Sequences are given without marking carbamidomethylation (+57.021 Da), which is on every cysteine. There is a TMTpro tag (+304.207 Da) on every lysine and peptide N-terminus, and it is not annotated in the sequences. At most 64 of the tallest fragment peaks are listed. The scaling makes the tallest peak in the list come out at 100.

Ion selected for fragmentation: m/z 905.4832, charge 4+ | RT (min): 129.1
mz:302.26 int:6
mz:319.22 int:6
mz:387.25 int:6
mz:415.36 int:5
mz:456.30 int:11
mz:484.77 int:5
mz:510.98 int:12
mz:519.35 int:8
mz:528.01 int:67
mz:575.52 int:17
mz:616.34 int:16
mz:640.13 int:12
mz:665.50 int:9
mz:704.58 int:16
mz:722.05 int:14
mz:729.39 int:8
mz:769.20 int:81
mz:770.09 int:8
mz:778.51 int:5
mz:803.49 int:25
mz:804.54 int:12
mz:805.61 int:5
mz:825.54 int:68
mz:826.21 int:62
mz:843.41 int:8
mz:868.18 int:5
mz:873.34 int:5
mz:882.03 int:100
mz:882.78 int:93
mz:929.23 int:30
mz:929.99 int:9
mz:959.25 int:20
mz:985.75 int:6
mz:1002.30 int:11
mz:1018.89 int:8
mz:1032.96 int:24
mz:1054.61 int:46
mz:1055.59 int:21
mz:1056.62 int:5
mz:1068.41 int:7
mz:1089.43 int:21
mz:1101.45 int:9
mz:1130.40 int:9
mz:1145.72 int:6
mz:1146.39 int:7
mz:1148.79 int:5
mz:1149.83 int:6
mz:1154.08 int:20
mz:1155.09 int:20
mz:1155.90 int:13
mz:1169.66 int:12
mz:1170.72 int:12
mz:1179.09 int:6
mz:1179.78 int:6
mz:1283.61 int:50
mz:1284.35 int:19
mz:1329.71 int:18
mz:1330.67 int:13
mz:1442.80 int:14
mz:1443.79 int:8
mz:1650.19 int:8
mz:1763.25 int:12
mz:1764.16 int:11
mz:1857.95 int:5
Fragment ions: y3 +SGR at 319.22 | y4 +H at 456.30 | y5 +C at 616.34 | y6 +L at 729.39 | y7 +N at 843.41 | y9 +PN at 1054.61 | y9++ at 528.01 | y10 +D at 1169.66 | y11 +C at 1329.71 | y11++ at 665.50 | y12 +L at 1442.80 | y12++ at 722.05 | y13++ +I at 778.51 | y16++ +PGF at 929.23 | y17++ +L at 985.75 | b4++ at 510.98 | b5 +E at 1149.83 | b5++ at 575.52 | b6++ +E at 640.13 | b7++ +E at 704.58 | b8++ +E at 769.20 | b9 +I at 1650.19 | b10 +L at 1763.25 | b10++ at 882.03 | b12++ +PG at 959.25 | b13++ +F at 1032.96 | b14++ +I at 1089.43 | b15++ +L at 1145.72 | b17++ +CD at 1283.61 | b24+++ at 1130.40 | y3-NH3 at 302.26 | b9++ or y7-H2O at 825.54 | y9 M+1 at 1055.59 | y11 M+1 at 1330.67 | y12 M+1 at 1443.79 | b10 M+1 at 1764.16
What it could be:
1. LKGIEEEEILPGFILCDPNNLCHSGR	99%
Modified residues: only the fixed ones
Elemental formula: C146[13C]14H258N38[15N]4O48S2
Mass error: +5.7 ppm
Bonds covered: 19 of 25
From protein: Eukaryotic peptide chain release factor GTP-binding subunit ERF3A (GSPT1, P15170)
Position in protein: 366-391
Observed mass: 3617.904 Da
Residues the ladder does not order: L1-I4, P11-G12, P18-N19, G25-R26

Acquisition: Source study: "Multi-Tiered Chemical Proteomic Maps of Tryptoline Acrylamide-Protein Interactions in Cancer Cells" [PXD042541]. Species: Homo sapiens. Experimental condition: strain: Ramos; material: cells. Protease for the digest: trypsin. Fragmentation was done with CID. Expect fragment mass errors of up to 0.5 m/z.